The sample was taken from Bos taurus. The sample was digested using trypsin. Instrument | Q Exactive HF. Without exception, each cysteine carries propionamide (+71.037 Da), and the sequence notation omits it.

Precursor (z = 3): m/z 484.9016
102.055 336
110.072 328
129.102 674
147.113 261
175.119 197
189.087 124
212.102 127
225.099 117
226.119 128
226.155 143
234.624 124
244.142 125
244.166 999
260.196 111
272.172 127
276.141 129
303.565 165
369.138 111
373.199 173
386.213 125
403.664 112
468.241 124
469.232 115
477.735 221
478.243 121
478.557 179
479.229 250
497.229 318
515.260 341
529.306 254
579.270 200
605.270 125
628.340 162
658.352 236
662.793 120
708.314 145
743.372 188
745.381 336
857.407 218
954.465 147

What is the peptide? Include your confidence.
M(+15.99)RFQESEERPK - 99%

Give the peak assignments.
102.055 immonium E, 129.102 y1-H2O, 147.113 y1, 226.155 y2-H2O, 244.166 y2, 373.199 y6^2, 479.229 parent-NH3^3, 529.306 y4, 579.270 b4, 605.270 b9^2, 658.352 y5, 708.314 b5, 745.381 y6, 857.407 y7-NH3

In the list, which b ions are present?
b4, b5 and b9.